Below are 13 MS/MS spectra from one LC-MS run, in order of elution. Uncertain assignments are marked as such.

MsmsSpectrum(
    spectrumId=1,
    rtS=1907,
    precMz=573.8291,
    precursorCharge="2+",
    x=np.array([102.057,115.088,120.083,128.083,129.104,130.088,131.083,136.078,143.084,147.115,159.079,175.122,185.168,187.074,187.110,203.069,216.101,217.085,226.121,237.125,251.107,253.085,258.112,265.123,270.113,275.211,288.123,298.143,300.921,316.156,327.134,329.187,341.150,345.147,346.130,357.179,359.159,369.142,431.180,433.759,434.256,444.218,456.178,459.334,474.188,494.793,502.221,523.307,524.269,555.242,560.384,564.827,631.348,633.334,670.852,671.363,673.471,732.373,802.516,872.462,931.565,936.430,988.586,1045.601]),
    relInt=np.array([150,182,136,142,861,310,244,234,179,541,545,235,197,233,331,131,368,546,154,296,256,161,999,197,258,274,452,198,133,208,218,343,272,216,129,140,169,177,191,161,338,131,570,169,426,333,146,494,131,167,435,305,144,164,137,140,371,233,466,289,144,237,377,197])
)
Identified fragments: 129.104: y1-H2O, 456.178: b5-H2O, 159.079: b2, 147.115: y1, 523.307: y10^2+, 802.516: y7, 560.384: y5, 474.188: b5, 988.586: y9, 673.471: y6, 216.101: b3, 494.793: y9^2+, 130.088: y1-NH3, 564.827: parent-H2O^2+, 275.211: y2, 131.083: a2, 327.134: b4-H2O, 345.147: b4, 1045.601: y10, 459.334: y4, 102.057: immonium E, 931.565: y8
Matches:
1. TGGEELTALKK (99%)
Bond coverage: 9 of 10 | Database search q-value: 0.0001 | Precursor neutral mass: 1145.644 Da | Order taken from the database: A8-L9

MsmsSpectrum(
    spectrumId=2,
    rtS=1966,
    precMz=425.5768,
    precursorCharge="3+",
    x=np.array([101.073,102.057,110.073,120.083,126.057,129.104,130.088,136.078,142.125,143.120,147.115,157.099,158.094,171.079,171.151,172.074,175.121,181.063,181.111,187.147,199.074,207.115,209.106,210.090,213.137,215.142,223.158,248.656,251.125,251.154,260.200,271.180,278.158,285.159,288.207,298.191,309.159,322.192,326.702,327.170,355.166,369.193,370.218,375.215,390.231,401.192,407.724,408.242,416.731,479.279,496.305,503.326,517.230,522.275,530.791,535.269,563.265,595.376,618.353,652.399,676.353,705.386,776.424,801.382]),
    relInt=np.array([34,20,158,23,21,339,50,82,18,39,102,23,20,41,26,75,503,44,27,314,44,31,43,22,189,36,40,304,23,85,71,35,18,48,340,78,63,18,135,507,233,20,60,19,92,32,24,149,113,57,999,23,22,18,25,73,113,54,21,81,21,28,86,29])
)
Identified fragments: 129.104: y1-H2O, 187.147: a2, 147.115: y1, 776.424: y7, 260.200: y2, 130.088: y1-NH3, 215.142: b2, 705.386: y6, 530.791: y10^2+, 503.326: y4, 618.353: y5, 522.275: y10-NH3^2+
Matches:
1. TINGIASDKDLK (90%)
Bond coverage: 7 of 11 | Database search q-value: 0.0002 | Precursor neutral mass: 1273.709 Da | Order taken from the database: T1-I2, N3-I5, K9-D10

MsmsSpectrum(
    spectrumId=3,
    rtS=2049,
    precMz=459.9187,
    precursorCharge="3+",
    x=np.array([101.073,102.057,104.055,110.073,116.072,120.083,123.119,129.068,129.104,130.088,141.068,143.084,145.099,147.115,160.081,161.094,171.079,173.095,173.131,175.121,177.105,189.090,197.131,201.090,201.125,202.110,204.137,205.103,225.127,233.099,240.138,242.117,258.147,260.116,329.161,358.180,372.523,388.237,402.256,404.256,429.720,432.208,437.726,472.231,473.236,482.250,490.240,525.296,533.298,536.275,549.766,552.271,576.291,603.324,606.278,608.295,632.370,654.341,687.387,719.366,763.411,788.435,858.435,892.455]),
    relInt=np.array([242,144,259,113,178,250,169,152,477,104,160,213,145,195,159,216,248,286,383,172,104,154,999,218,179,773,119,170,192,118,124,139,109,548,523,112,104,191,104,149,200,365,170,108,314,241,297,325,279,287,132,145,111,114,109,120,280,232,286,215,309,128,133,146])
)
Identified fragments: 432.208: y5-NH3, 536.275: y6, 173.095: y4-NH3^2+, 719.366: y8-NH3, 147.115: y1, 204.137: y2, 258.147: y3-NH3, 130.088: y1-NH3
Matches:
1. GKLDDLTVSSSAGK (60%)
Precursor neutral mass: 1376.734 Da

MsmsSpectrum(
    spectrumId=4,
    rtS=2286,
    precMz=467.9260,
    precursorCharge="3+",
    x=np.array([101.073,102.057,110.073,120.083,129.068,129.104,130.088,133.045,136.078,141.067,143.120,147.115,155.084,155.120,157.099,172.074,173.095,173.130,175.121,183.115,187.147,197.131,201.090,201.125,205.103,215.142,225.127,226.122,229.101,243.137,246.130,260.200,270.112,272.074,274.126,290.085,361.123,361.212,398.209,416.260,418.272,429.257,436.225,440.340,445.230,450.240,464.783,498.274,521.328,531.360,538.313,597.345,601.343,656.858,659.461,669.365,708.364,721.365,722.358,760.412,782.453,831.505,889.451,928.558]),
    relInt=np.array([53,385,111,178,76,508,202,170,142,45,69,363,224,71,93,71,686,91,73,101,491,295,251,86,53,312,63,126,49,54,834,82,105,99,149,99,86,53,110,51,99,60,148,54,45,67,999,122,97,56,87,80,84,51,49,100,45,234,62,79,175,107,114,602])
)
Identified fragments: 464.783: y9^2+, 173.095: a2, 928.558: y9, 129.104: y1-H2O, 102.057: immonium E, 147.115: y1, 201.090: b2, 130.088: y1-NH3, 133.045: immonium C(cam), 398.209: internal PGDK, 831.505: y8, 270.112: internal PGD, 418.272: y4, 521.328: y10^2+, 361.123: b3, 201.125: y4-NH3^2+, 601.343: y11^2+, 260.200: y2, 531.360: y5, 416.260: y8^2+, 656.858: y12-H2O^2+, 659.461: y6
Matches:
1. AEC[+57.0215]LPGDKISALK (99%)
Bond coverage: 9 of 12 | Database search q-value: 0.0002 | Precursor neutral mass: 1400.756 Da | Order taken from the database: A1-E2, G6-D7, S10-A11
Probably mixed in: ELNGVEYVHVDK/3 at m/z 467.91, with 243.137: b2, 361.212: y3, 498.274: y4, 597.345: y5, 760.412: y6, 889.451: y7

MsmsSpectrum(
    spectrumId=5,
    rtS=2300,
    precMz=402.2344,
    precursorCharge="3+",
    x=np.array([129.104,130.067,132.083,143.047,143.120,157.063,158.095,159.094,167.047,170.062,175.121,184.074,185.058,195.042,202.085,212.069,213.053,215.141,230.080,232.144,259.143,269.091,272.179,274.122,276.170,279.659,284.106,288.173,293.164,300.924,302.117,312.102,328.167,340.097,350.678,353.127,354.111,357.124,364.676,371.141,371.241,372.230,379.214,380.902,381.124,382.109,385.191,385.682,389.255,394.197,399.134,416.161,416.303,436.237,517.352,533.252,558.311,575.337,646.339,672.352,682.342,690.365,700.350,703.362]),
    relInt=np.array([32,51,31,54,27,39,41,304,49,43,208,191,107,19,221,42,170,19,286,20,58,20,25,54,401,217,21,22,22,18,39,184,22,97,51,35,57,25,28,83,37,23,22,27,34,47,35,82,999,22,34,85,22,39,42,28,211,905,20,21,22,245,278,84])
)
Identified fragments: 175.121: y1, 517.352: y4, 158.095: y1-NH3, 371.241: y6-H2O^2+, 416.303: y3
Matches:
1. M[+15.9949]ANLEITLKR (50%)
Precursor neutral mass: 1203.681 Da

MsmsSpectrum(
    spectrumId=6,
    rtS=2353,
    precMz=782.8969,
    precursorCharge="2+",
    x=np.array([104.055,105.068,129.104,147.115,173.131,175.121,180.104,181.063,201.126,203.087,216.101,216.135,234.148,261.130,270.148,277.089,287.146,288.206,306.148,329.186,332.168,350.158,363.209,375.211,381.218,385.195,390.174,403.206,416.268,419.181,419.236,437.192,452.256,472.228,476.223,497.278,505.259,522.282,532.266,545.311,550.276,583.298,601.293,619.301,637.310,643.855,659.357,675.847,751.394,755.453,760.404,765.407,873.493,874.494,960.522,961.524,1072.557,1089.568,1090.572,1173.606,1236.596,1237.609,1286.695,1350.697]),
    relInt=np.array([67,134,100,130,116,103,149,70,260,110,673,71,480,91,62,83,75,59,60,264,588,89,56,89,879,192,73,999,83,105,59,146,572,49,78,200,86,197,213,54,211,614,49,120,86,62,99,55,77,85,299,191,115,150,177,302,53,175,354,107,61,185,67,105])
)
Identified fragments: 216.101: b2, 760.404: y6, 329.186: b3, 960.522: y8, 1089.568: y9, 873.493: y7, 175.121: y1, 659.357: y5, 416.268: y3, 476.223: b4, 104.055: immonium M, 1236.596: y10, 288.206: y2, 545.311: y4
Matches:
1. SQLM[+15.9949]ESITNEQLR (99%)
Bond coverage: 11 of 12 | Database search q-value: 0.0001 | Precursor neutral mass: 1563.779 Da | Order taken from the database: S1-Q2

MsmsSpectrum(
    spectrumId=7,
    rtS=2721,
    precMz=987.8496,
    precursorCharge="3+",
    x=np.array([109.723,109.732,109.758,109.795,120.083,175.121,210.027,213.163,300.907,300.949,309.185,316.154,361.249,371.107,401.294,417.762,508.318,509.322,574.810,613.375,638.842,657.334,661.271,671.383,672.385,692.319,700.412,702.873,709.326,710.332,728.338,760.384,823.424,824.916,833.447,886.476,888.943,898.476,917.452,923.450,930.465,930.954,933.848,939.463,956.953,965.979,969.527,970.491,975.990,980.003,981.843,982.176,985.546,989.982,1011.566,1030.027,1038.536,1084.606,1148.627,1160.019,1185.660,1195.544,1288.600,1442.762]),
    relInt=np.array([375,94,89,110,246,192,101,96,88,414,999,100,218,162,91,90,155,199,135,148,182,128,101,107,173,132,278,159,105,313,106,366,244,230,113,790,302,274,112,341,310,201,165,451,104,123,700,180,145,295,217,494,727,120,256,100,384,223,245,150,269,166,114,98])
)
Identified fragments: 886.476: y8, 985.546: y9, 982.176: parent-NH3^3+, 939.463: b16^2+, 1038.536: b18^2+, 760.384: b13^2+, 930.465: b16-H2O^2+, 888.943: b15^2+, 980.003: b17-H2O^2+, 700.412: y6, 898.476: b8, 1185.660: y11, 1011.566: b9, 1148.627: b10, 824.916: b14^2+, 1084.606: y10, 981.843: parent-H2O^3+, 930.954: b16-NH3^2+, 175.121: y1, 638.842: b11^2+, 702.873: b12^2+, 613.375: y5, 975.990: y17^2+, 574.810: b10^2+, 1030.027: b18-NH3^2+, 1442.762: y13, 213.163: b2, 401.294: y3
Matches:
1. LVADDRVEIHQQDEQTVVGESPDILR (99%)
Bond coverage: 16 of 25 | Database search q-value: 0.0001 | Precursor neutral mass: 2960.527 Da | Order taken from the database: L1-V2, A3-E8, G19-E20, P22-D23

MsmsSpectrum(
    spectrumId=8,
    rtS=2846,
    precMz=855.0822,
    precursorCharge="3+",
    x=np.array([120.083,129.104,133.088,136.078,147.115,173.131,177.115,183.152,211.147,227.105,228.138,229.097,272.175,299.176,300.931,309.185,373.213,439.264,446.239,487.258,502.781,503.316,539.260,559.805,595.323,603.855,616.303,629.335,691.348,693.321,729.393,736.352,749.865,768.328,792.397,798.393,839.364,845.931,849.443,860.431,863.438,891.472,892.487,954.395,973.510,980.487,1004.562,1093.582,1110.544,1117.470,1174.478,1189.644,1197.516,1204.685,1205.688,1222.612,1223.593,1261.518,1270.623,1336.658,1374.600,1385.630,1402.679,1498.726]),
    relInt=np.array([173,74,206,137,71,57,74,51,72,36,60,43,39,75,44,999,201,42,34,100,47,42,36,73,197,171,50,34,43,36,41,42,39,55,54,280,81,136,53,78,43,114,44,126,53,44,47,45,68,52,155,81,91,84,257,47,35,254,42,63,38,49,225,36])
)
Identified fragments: 1261.518: y12, 595.323: b11^2+, 1174.478: y11, 136.078: immonium Y, 954.395: y9, 891.472: b8, 1197.516: y12-CH4SO, 839.364: y8, 1189.644: b11, 299.176: internal LNA, 129.104: y1-H2O, 559.805: b10^2+, 147.115: y1, 173.131: a2, 768.328: y7, 792.397: b7, 1117.470: y10, 502.781: b9^2+, 1004.562: b9, 1374.600: y13, 539.260: y5, 446.239: b8^2+, 629.335: b6
Matches:
1. TVKDNAYVLNAISGYDANDSM[+15.9949]SAK (99%)
Bond coverage: 14 of 23 | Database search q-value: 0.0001 | Precursor neutral mass: 2562.225 Da | Order taken from the database: T1-A6, N18-D19, S20-A23
Probably mixed in: LPLDC[+57.0215]HLMIENPEK/2 at m/z 854.94, with 211.147: b2, 373.213: y3, 439.264: b4, 487.258: y4, 616.303: y5, 729.393: y6, 736.352: b6, 849.443: b7, 860.431: y7, 973.510: y8, 980.487: b8, 1222.612: b10, 1336.658: b11, 1385.630: y11, 1498.726: y12

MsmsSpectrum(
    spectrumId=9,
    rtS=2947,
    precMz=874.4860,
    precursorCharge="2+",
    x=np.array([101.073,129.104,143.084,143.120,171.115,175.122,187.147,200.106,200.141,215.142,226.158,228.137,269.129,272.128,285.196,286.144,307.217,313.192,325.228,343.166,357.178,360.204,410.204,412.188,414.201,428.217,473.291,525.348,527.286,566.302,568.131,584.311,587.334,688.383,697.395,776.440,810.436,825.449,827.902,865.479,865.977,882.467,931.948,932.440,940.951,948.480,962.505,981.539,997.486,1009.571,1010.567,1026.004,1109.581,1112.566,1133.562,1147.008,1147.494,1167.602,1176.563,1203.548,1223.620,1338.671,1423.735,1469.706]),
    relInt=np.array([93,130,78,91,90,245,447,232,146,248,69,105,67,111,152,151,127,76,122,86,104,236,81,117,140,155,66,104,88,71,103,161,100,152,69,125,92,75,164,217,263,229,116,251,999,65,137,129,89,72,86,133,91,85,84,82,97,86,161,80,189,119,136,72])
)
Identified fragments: 865.977: parent-NH3^2+, 175.122: y1, 865.479: parent-H2O^2+, 1223.620: y10, 962.505: y8, 1423.735: y12, 307.217: b3-H2O, 776.440: y6, 325.228: b3, 525.348: b5, 810.436: y14^2+, 1109.581: y9, 566.302: y4, 226.158: b2
Matches:
1. KPVTVNFGEPIYIDR (99%)
Bond coverage: 9 of 14 | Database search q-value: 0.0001 | Precursor neutral mass: 1746.957 Da | Order taken from the database: T4-V5, G8-E9, P10-I11, Y12-D14

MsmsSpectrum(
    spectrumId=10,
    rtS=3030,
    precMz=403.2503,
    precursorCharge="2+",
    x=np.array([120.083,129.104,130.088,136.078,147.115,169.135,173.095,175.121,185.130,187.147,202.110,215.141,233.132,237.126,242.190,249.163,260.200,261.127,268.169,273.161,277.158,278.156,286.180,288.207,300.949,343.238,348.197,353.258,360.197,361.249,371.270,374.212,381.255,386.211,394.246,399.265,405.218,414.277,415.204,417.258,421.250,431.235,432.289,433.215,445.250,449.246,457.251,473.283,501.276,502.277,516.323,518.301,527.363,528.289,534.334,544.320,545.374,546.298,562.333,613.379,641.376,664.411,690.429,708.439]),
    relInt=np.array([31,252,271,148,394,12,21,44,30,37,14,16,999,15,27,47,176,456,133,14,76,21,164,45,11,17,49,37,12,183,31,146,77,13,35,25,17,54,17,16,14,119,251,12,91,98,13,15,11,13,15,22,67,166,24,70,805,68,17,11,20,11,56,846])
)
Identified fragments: 147.115: y1, 130.088: y1-NH3, 260.200: y2, 528.289: b5-H2O, 546.298: b5, 348.197: a3, 394.246: parent-H2O^2+, 120.083: immonium F, 518.301: a5, 641.376: b6-H2O, 415.204: b4-H2O, 433.215: b4
Matches:
1. DFLGLLK (30%)
2. YTPALLK (10%)
Different peptides fit this precursor.
Precursor neutral mass: 804.486 Da

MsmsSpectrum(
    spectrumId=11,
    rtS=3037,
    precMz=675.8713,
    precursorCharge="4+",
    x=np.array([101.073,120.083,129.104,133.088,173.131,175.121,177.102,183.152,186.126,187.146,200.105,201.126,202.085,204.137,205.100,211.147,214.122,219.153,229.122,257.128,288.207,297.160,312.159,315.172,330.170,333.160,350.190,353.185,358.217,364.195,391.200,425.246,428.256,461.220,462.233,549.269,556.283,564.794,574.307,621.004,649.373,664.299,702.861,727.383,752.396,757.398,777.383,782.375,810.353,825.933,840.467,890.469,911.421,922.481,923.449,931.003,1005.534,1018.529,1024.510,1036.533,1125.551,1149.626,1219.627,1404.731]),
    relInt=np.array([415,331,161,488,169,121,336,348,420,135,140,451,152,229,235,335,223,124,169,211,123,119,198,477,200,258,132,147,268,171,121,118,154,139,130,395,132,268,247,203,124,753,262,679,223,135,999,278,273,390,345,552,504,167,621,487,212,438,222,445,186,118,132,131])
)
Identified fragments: 727.383: b6, 931.003: y17^2+, 315.172: internal VTN, 186.126: a2, 101.073: immonium Q, 825.933: y15^2+, 840.467: b7, 120.083: immonium F, 358.217: internal PLF, 702.861: y13^2+, 204.137: y2, 214.122: b2, 752.396: y14^2+, 1005.534: y9, 621.004: y17^3+, 364.195: b6^2+, 922.481: y17-NH3^2+, 129.104: y1-H2O, 428.256: internal VTNI, 1219.627: y11, 297.160: internal VTN-H2O
Matches:
1. NVQKQEIPLFVNADVTNITEKDGK (90%)
Bond coverage: 9 of 23 | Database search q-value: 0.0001 | Precursor neutral mass: 2699.456 Da | Order taken from the database: N1-V2, Q3-E6, P8-L9, N12-A13, D14-V15, T16-D22, G23-K24
Probably mixed in: GFQQLLDSASER/2 at m/z 675.84, with 175.121: y1, 205.100: b2, 333.160: b3, 391.200: y3, 461.220: b4, 549.269: y5, 574.307: b5, 664.299: y6, 777.383: y7, 890.469: y8, 1018.529: y9

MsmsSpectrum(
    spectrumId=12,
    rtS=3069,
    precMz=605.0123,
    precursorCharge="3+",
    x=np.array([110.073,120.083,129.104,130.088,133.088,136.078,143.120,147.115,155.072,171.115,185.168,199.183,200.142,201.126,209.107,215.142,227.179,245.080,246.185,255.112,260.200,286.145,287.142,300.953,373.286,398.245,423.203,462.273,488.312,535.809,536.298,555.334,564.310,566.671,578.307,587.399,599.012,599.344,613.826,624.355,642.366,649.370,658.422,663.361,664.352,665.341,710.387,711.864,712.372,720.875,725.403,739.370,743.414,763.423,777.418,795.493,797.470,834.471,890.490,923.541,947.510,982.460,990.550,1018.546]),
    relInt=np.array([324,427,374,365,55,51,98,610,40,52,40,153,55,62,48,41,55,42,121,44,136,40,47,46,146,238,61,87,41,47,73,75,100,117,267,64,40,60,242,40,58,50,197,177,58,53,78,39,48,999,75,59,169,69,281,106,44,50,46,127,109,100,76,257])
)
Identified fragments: 720.875: b14^2+, 147.115: y1, 120.083: immonium F, 129.104: y1-H2O, 130.088: y1-NH3, 110.073: immonium H, 777.418: b15^2+, 578.307: b11^2+, 1018.546: b10, 613.826: b12^2+, 398.245: y7^2+, 658.422: y6, 663.361: b13^2+, 743.414: b7, 199.183: internal LL-CO, 373.286: y3, 260.200: y2, 923.541: y9, 566.671: y16^3+, 947.510: b9, 143.120: internal AV-CO, 462.273: y9^2+, 990.550: a10, 725.403: b7-H2O, 555.334: b5, 423.203: internal HAVD, 599.344: parent-H2O^3+ isotope, 642.366: b6, 227.179: internal LL, 171.115: internal AV, 209.107: internal AH, 535.809: y10^2+, 890.490: b8, 255.112: b2-NH3, 488.312: y4, 286.145: internal AVD, 599.012: parent-H2O^3+, 624.355: b6-H2O, 711.864: b14-H2O^2+
Matches:
1. DRVLASTFGAHAVDLLK (99%)
Bond coverage: 13 of 16 | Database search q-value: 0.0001 | Precursor neutral mass: 1812.015 Da | Order taken from the database: R2-A5

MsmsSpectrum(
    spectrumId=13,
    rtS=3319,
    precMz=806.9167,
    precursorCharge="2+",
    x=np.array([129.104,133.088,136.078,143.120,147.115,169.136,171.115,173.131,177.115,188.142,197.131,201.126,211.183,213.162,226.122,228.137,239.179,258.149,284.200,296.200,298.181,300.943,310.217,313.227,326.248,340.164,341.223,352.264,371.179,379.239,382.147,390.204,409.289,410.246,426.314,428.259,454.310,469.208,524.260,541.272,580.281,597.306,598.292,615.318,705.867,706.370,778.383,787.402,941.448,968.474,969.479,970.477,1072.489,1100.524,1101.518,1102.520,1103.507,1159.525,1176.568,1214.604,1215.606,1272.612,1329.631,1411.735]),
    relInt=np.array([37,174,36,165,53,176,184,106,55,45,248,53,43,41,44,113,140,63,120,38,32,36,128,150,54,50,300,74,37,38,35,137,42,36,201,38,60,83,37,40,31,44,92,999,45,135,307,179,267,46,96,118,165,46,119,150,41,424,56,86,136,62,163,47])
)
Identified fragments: 615.318: y5, 1159.525: y9, 778.383: y6, 341.223: b4, 941.448: y7, 426.314: a5, 171.115: b2, 1072.489: y8, 143.120: a2, 1329.631: y11, 313.227: a4, 390.204: y3, 284.200: b3, 173.131: internal LS-CO, 598.292: y5-NH3, 469.208: internal PQNE, 258.149: y2-H2O, 1272.612: y10, 454.310: b5, 201.126: internal LS, 147.115: y1, 340.164: internal PQN, 226.122: internal PQ, 597.306: y5-H2O, 129.104: y1-H2O, 136.078: immonium Y, 382.147: internal SMY
Matches:
1. GLLGLSMYYPQNEK (99%)
Bond coverage: 10 of 13 | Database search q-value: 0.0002 | Precursor neutral mass: 1611.819 Da | Order taken from the database: G1-L2, P10-Q11, N12-E13

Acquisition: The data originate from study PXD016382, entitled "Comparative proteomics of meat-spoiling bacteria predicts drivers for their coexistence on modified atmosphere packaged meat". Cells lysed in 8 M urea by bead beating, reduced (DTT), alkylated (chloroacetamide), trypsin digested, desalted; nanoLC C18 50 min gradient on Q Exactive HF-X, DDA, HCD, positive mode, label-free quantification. Sample details: material: bacterial cells; medium: meat simulation medium; time: exponential growth phase. Enzyme used for proteolysis: trypsin. Measured on Q Exactive HF-X (HCD).